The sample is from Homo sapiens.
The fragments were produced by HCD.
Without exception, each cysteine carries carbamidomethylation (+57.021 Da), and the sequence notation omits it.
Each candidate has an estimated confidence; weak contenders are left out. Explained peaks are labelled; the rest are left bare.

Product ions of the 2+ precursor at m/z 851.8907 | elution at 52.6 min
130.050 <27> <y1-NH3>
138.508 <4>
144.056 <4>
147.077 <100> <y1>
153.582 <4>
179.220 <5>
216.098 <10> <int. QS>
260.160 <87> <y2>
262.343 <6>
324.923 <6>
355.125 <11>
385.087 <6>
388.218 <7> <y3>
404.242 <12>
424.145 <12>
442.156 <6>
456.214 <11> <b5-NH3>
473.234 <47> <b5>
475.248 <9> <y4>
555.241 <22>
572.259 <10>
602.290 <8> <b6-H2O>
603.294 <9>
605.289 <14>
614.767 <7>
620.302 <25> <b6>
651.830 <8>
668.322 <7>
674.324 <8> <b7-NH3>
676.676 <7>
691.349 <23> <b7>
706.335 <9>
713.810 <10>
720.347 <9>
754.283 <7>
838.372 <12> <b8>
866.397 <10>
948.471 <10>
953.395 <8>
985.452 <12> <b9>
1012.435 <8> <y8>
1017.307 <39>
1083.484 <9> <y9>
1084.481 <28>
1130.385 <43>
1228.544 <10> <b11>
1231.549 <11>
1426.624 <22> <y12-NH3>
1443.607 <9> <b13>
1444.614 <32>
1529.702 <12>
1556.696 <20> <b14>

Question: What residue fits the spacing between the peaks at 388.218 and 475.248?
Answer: Subtraction gives 87.030, which matches the residue mass of serine (S) (87.032).

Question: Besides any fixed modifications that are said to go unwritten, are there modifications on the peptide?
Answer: Yes. Reportable: oxidation on M8.

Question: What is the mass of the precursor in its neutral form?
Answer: Taking the proton mass 1.00728 off the m/z and then multiplying by 2 gives 1701.767 Da.

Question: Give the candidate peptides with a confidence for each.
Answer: ATSNVFAM[+15.9949]FDQSQIQ
Certainty: confident, 99%